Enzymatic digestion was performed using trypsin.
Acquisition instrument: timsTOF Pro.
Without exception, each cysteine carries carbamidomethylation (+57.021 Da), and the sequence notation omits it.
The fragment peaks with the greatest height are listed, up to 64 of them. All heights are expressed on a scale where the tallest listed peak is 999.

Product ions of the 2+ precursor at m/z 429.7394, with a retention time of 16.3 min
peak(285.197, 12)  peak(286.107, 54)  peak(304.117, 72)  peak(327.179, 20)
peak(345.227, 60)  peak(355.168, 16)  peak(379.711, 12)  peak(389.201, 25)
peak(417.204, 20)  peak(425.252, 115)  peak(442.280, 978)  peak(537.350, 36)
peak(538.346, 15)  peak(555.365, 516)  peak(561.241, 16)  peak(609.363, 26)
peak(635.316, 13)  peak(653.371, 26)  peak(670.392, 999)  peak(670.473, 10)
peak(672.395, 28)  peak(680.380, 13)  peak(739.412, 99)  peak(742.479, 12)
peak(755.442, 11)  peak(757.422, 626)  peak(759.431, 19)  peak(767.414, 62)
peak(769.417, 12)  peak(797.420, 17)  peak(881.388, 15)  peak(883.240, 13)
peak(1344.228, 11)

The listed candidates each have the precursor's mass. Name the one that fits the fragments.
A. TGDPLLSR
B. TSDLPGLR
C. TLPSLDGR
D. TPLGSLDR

B.

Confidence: 99%
Fragment assignments: 286.107 [b3-H2O+], 304.117 [b3+], 345.227 [y3+], 417.204 [b4+], 425.252 [y4-NH3+], 442.280 [y4+], 555.365 [y5+], 653.371 [y6-NH3+], 670.392 [y6+], 739.412 [y7-H2O+], 757.422 [y7+]